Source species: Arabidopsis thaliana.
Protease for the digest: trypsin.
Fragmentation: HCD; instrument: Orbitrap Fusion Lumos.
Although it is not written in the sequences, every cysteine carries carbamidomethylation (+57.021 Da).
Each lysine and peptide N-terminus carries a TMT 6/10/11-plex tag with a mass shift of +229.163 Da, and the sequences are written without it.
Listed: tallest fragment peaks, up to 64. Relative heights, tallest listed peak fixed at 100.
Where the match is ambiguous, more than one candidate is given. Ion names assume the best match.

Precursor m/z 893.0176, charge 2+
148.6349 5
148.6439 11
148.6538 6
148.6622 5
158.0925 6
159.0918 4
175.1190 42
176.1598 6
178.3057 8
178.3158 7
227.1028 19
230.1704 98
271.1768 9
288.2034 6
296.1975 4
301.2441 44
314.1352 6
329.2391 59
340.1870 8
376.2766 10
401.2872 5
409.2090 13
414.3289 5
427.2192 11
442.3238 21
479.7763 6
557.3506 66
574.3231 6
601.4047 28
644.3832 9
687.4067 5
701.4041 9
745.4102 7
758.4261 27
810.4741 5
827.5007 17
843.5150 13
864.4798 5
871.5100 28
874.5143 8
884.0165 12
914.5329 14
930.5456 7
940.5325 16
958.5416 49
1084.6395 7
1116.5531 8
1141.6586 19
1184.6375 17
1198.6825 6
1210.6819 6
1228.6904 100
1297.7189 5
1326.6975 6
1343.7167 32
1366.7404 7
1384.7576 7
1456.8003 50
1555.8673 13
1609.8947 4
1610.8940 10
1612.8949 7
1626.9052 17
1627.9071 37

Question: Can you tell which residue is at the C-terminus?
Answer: Arginine (R)

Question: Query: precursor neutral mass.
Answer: Subtract 1.00728 from the m/z and multiply the result by 2: 1784.021 Da.

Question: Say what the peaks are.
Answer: 158.0925 [y1-NH3] | 175.1190 [y1] | 227.1028 [PE internal] | 230.1704 [tag ion] | 271.1768 [y2-NH3] | 288.2034 [y2] | 301.2441 [a1] | 314.1352 [SPE internal] | 329.2391 [b1] | 340.1870 [PEL internal] | 401.2872 [y3] | 414.3289 [a2] | 427.2192 [LSPE internal] | 442.3238 [b2] | 557.3506 [b3] | 601.4047 [y5] | 644.3832 [b4] | 701.4041 [b5] | 758.4261 [b6] | 810.4741 [y7-NH3] | 827.5007 [y7] | 843.5150 [a7] | 871.5100 [b7] | 884.0165 [p-H2O 2+] | 914.5329 [y8] | 930.5456 [a8] | 940.5325 [b8-H2O] | 958.5416 [b8] | 1084.6395 [y10] | 1141.6586 [y11] | 1184.6375 [b10] | 1210.6819 [y12-H2O] | 1228.6904 [y12] | 1297.7189 [b11] | 1326.6975 [y13-NH3] | 1343.7167 [y13] | 1366.7404 [b12-H2O] | 1384.7576 [b12] | 1456.8003 [y14]

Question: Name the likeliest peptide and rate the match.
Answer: VLDSGGLSPELSILR (confidence 99%)

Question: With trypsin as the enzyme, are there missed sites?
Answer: No missed sites.

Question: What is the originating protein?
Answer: Protein transport protein SEC31 homolog B (SEC31B, Q8L611), residues 763 to 777; number of other genes with the same peptide: 4.

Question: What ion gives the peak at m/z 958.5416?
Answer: mz=958.5416; ion=b8; description=the first 8 residues (VLDSGGLS), charge 1+

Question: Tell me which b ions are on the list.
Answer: b1, b2, b3, b4, b5, b6, b7, b8, b10, b11 and b12.